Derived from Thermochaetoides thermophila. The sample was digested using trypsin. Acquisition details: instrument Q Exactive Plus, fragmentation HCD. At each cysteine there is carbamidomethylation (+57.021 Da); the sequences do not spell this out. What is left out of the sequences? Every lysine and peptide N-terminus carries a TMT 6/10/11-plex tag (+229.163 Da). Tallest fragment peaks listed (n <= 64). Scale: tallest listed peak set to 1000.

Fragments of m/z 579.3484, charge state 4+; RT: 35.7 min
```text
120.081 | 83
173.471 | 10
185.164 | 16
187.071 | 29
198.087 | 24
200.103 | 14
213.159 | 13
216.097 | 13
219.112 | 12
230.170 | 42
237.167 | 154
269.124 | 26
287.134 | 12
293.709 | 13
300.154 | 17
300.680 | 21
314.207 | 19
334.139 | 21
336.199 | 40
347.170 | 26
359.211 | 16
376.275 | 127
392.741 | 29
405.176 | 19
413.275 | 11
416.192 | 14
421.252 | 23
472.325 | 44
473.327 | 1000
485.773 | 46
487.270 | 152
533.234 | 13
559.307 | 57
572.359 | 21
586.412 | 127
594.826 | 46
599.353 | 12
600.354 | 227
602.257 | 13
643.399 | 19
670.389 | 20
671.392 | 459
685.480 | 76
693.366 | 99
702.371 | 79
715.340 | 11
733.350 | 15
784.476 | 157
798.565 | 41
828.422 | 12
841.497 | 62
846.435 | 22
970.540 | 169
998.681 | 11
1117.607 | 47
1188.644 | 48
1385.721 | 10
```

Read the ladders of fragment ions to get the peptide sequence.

The precursor appears at m/z 579.3484 with charge 4+; its neutral mass is 2313.364 Da.

With water plus a proton (19.018) as the starting point, the y ladder from the C-terminus reads:
y1 376.275: +357.257 = K(+229.16)
y2 473.327: +97.052 = P
y3 586.412: +113.085 = L/I
y4 685.480: +99.068 = V
y5 798.565: +113.085 = L/I
y7 998.681: +200.116 = a mass that would fit L/I + S, or T + V
From the last y ion up to MH+: 1315.69 = unidentified residues

b series, N-terminal residue first, counted from a proton (1.007):
b1 359.211: +358.204 = E with the terminal +229.16
b2 487.270: +128.059 = Q
b3 600.354: +113.084 = L/I
b4 671.392: +71.038 = A
b5 784.476: +113.084 = L/I
b6 841.497: +57.021 = G
b7 970.540: +129.043 = E
b8 1117.607: +147.067 = F
b9 1188.644: +71.037 = A

Given the precursor mass, the b ion at 1188.644 and the y ion at 998.681 break bonds that are 128.05 apart: Q

From these steps alone: EQLALGEFAQ[200.116]LVLPK. L = Leu or Ile.

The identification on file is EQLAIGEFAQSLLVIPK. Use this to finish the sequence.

SL weighs 200.116, for the gap of 200.116.
Peptide mass: 2313.371 Da (calculated).

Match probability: 99%
Peak assignments:
120.081: immonium F
185.164: LV-CO internal
187.071: GE internal
198.087: QS-H2O internal
200.103: AQ internal
213.159: LV internal
216.097: QS internal
219.112: FA internal
230.170: intact tag
237.167: y2++
269.124: AQS-H2O internal
287.134: AQS internal
293.709: y3++
300.154: IGE internal
314.207: SLL internal
334.139: GEF internal
347.170: FAQ internal
359.211: b1+
376.275: y1+
405.176: GEFA internal
413.275: SLLV internal
473.327: y2+
487.270: b2+
572.359: a3+
586.412: y3+
600.354: b3+
643.399: a4+
671.392: b4+
685.480: y4+
784.476: b5+
798.565: y5+
841.497: b6+
970.540: b7+
998.681: y7+
1117.607: b8+
1188.644: b9+
1385.721: b11-H2O+